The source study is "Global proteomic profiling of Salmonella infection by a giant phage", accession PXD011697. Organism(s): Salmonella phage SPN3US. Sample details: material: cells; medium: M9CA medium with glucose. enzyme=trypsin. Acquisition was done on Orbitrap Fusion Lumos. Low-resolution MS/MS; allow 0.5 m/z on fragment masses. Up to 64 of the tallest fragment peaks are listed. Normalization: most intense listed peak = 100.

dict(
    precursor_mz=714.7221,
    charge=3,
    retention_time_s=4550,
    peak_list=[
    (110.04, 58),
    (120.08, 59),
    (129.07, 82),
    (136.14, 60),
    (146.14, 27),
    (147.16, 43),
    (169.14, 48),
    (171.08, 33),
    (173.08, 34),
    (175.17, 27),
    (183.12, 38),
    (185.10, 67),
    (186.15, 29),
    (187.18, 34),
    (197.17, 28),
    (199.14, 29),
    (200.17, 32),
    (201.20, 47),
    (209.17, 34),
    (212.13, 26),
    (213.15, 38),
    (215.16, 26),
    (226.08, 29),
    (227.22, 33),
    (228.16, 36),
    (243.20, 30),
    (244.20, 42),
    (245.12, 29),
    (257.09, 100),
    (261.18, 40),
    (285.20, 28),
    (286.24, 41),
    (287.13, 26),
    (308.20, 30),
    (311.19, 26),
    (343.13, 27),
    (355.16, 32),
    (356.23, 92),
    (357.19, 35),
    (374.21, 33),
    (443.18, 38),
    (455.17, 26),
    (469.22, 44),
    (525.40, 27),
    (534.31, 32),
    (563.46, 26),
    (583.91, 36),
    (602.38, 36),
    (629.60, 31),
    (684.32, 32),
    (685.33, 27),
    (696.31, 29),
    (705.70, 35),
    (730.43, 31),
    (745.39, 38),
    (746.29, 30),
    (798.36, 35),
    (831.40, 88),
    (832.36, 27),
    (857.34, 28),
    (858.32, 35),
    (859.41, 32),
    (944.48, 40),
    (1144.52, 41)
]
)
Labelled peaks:
  147.16 y1
  261.18 y2
  374.21 y3
  602.38 y5
  730.43 y6
  831.40 y7
  944.48 y8
  1144.52 y10
  629.60 y11^2
  129.07 b1
  257.09 b2
  356.23 b3
  469.22 b4
  684.32 b6
  798.36 b7
  534.31 b10-H2O^2
  857.34 a8
  832.36 y7+i
Candidates, best first:
1. [Carbamidomethyl]-AQVINTNSLSLLTQNNLNK - probable, 85%
2. anything else - unlikely, 15%
Chemical formula: C90H156N28O32; Explained intensity: 35%; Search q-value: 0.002